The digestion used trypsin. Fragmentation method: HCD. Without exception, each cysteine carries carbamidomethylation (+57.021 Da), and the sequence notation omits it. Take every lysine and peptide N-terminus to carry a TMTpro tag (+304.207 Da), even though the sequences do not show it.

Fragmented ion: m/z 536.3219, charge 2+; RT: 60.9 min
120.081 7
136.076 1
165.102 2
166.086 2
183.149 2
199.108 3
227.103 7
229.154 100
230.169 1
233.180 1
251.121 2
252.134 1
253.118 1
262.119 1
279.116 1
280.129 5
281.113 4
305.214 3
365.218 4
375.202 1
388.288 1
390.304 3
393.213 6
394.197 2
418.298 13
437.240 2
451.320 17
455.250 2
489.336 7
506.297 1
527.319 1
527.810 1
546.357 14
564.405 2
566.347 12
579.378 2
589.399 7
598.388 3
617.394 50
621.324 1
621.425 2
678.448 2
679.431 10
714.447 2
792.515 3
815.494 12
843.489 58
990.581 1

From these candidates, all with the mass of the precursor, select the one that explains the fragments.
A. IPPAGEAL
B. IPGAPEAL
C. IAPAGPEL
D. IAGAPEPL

Choice D, IAGAPEPL. Counting the matched b and y ions gives 1 for A, 1 for B, 3 for C and 8 for D.

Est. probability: 98%
Labelled peaks: 229.154: y(2)+, 455.250: y(4)+, 418.298: b(1)+, 489.336: b(2)+, 546.357: b(3)+, 617.394: b(4)+, 714.447: b(5)+, 843.489: b(6)+, 437.240: y(4)-H2O+, 390.304: a(1)+, 589.399: a(4)+, 815.494: a(6)+, 527.319: precursor-H2O++, 527.810: precursor-NH3++, 199.108: int PE-CO, 227.103: int PE, 305.214: whole tag